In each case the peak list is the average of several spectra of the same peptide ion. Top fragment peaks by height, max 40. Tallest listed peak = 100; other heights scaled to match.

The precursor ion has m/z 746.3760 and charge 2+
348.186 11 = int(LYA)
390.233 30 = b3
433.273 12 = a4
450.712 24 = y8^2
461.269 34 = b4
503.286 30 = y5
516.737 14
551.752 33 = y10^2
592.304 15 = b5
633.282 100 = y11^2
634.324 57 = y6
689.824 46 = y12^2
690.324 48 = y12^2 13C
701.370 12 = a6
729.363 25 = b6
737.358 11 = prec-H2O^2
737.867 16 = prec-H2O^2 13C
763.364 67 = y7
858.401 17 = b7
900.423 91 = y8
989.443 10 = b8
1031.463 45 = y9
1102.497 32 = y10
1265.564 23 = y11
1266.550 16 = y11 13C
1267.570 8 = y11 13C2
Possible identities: {"ILYAMHEMGLASR": "99%"}
Mods: none; Chemical formula: C65H106N18O18S2

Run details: Material from Zea mays was analysed. MS2 fragmentation method: CID.